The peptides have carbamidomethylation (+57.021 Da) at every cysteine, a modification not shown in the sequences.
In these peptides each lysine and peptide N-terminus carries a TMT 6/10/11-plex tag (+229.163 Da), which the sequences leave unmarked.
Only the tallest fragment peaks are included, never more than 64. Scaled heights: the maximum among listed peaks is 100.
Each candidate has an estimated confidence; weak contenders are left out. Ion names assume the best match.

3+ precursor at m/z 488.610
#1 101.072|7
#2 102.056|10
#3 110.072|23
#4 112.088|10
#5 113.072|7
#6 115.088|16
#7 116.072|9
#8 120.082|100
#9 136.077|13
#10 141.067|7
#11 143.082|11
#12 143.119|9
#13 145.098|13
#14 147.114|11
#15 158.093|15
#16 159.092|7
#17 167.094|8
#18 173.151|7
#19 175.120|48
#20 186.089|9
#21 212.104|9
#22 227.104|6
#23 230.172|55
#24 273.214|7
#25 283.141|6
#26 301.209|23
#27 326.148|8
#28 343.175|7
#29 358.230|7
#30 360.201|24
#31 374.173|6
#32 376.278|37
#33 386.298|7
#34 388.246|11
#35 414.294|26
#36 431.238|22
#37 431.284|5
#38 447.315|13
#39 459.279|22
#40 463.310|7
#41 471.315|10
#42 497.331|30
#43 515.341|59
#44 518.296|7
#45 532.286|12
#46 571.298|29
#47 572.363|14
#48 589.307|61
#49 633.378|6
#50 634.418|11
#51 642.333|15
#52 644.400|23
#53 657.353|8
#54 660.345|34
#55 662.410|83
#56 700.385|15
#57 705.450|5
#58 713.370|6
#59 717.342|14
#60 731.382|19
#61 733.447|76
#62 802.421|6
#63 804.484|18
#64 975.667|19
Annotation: 175.120 is y1 +R | 360.201 is y3 +GQ | 431.238 is y4 +A | 532.286 is y5 +T | 589.307 is y6 +G | 660.345 is y7 +A | 731.382 is y8 +A | 802.421 is y9 +A | 301.209 is b1 +A | 414.294 is b2 +I | 515.341 is b3 +T | 662.410 is b4 +F | 733.447 is b5 +A | 804.484 is b6 +A | 158.093 is y1-NH3 | 343.175 is y3-NH3 | 571.298 is y6-H2O | 642.333 is y7-H2O | 713.370 is y8-H2O | 497.331 is b3-H2O | 644.400 is b4-H2O | 273.214 is a1 | 386.298 is a2 | 634.418 is a4 | 705.450 is a5 | 115.088 is internal-AA-CO | 143.082 is internal-AA | 186.089 is internal-GQ | 101.072 is imm Q | 112.088 is imm R-NH3 | 120.082 is imm F | 230.172 is whole tag
Peptide call: AITFAAAGTAGQR (prob. 0.99)
PTMs: only the fixed ones; Elemental formula: C61[13C]4H107N18[15N]O19; Calculated mass: 1462.8095 Da; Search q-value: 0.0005; Source protein: aldehyde dehydrogenase (NAD(+)) (H16_A3345, Q0K6F7); Protein's organism: Cupriavidus necator

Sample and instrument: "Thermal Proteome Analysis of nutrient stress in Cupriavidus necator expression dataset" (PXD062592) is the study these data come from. The sample was taken from Cupriavidus necator H16. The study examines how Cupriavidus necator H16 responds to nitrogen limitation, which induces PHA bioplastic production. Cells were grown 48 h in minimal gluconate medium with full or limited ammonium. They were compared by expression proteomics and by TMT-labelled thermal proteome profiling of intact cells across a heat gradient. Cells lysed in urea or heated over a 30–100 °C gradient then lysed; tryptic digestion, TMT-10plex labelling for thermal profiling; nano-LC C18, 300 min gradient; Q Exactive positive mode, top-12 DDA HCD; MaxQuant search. Sample details: strain: H16; material: cells. For digestion, trypsin was used. Spectra from Q Exactive. Peaks come from MaxQuant's processed lists, in which most multiply charged fragments are given as 1+.